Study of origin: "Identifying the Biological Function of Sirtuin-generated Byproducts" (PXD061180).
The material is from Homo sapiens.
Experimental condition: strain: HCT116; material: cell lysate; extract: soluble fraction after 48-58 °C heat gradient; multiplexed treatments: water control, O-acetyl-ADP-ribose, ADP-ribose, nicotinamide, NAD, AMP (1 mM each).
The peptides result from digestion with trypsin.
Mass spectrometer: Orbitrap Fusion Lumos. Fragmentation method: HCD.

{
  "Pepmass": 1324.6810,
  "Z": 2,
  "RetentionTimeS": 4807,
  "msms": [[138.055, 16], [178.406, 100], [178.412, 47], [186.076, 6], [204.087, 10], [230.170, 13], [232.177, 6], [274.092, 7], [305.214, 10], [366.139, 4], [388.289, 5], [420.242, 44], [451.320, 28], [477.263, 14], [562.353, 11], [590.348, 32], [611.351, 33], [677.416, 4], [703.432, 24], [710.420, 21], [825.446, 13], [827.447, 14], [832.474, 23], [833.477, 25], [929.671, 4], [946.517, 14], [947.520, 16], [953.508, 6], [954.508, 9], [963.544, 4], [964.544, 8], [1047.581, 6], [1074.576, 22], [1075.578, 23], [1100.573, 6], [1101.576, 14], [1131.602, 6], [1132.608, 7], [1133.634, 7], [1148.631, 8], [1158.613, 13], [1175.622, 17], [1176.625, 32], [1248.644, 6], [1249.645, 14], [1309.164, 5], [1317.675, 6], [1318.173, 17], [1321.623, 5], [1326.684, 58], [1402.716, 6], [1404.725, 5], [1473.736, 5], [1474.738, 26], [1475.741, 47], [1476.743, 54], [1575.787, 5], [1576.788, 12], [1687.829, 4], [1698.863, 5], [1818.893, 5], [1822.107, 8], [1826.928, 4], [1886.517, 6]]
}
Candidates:
* (+304.21)-DGLLENQTPEFFQDVC(+57.02)K(+304.21), confident
Modifications: a TMTpro tag on the N-terminus, carbamidomethylation on C16 and a TMTpro tag on K17; Elemental formula: C105[13C]14H184N24[15N]4O37S; Calculated monoisotopic mass: 2647.3449 Da; Cleavages seen: 14 of 16; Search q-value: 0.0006; From protein: Fatty acid synthase (FASN, P49327); Location: 1977-1993; Organism: Homo sapiens; Precursor neutral mass: 2647.347 Da; Stretches of unproven order: P9-F11
Annotated peaks: y1 at 451.320; y2 at 611.351; y3 at 710.420; y4 at 825.446; y5 at 953.508; y6 at 1100.573; y9 at 1473.736; b1 at 420.242; b2 at 477.263; b3 at 590.348; b4 at 703.432; b5 at 832.474; b6 at 946.517; b7 at 1074.576; b8 at 1175.622; a3 at 562.353; whole tag at 305.214; b6 13C at 947.520; b7 13C at 1075.578